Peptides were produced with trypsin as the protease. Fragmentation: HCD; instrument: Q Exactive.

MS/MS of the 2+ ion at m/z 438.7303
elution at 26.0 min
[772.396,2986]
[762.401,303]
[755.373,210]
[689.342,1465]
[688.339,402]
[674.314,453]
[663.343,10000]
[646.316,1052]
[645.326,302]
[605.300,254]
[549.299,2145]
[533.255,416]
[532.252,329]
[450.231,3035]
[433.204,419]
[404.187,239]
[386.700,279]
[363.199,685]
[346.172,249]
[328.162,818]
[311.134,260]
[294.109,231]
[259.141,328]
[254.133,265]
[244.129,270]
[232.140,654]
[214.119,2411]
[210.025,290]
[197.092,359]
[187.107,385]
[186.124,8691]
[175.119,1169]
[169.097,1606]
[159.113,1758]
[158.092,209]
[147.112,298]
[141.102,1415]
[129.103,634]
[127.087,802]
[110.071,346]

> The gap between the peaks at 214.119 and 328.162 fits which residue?
A gap of 114.043 fits asparagine (N), residue mass 114.043.

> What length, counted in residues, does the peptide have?
8 residues.

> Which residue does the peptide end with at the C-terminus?
Residue: arginine (R).

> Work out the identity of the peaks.
y1-NH3 158.09, internal VS-CO 159.11, internal VS-H2O 169.10, y1 175.12, a2 186.12, internal VS 187.11, b2-NH3 197.09, b2 214.12, y2-NH3 259.14, b3-NH3 311.13, b3 328.16, y3-NH3 346.17, y3 363.20, y4-NH3 433.20, y4 450.23, y5 549.30, y6-H2O 645.33, y6-NH3 646.32, y6 663.34

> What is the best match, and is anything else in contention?
* NVNVSSTR (confidence 0.99)

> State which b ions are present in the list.
b2 and b3.

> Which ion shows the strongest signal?
You are looking at y6 at m/z 663.343, which corresponds to the last 6 residues (NVSSTR), charge 1+.